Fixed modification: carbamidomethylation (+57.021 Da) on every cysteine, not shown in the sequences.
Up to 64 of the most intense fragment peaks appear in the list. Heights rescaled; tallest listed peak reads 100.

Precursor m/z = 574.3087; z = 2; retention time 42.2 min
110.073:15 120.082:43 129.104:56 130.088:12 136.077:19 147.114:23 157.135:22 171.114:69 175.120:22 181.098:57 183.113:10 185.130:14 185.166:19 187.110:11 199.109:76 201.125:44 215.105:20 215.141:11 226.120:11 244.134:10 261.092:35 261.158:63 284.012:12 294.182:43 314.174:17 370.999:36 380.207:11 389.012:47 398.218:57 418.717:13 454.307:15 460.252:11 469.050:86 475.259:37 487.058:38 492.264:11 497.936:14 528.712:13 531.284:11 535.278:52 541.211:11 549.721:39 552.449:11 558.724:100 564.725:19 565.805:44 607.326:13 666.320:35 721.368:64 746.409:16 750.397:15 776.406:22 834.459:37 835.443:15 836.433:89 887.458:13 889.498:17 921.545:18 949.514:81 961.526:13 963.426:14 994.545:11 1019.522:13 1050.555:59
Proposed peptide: PTLGIMHHNK
Probability: 0.99
Modifications: none
Chemical formula: C50H82N16O13S
Calculated monoisotopic mass: 1146.5968 Da
Mass error: +5.3 ppm
Bonds covered: 8 of 9
Measured neutral mass: 1146.603 Da
Marked peaks:
147.114: y1
261.158: y2
398.218: y3
535.278: y4
666.320: y5
836.433: y7
418.717: y7 2+
949.514: y8
475.259: y8 2+
1050.555: y9
199.109: b2
750.397: b7
887.458: b8
129.104: y1-H2O
130.088: y1-NH3
244.134: y2-NH3
380.207: y3-H2O
181.098: b2-H2O
294.182: b3-H2O
171.114: a2
215.141: TL internal
110.073: imm. H

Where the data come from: The material is from Homo sapiens. Fragmentation method: HCD.